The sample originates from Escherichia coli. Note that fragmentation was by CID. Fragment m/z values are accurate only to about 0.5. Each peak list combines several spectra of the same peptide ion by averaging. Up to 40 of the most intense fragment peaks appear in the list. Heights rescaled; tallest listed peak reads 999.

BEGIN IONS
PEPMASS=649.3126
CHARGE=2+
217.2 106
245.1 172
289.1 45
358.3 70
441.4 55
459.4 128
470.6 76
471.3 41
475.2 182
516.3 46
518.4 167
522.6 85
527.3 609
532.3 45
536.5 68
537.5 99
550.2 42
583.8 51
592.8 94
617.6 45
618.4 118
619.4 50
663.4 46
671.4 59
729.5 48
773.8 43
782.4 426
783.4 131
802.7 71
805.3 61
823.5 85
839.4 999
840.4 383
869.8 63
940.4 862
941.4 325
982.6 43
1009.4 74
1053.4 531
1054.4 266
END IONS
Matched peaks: y3 +GGR (289.1), y4 +W (475.2), y6 +FC[+57.0215] (782.4), y7 +G (839.4), y8 +T (940.4), y9 +I (1053.4), y9++ (527.3), y10++ +M (592.8), b2 +LM (245.1), b3 +I (358.3), b4 +T (459.4), b5 +G (516.3), b6 +F (663.4), b7 +C[+57.0215] (823.5), b8 +W (1009.4), y5-NH3 (618.4), y9-H2O++ (518.4), y10-H2O++ (583.8), b4-H2O (441.4), b7-H2O (805.3), a2 (217.2), y5-NH3 M+1 (619.4), y6 M+1 (783.4), y7 M+1 (840.4), y8 M+1 (941.4), y9 M+1 (1054.4)
Proposed peptide: LMITGFC[+57.0215]WGGR [almost certain, 99%]
Elemental formula: C58H88N16O14S2
Backbone bonds with an ion: 8 of 10
Source protein: Putative carboxymethylenebutenolidase (ysgA, P56262)
Order not fixed by the main ion series: G9-R11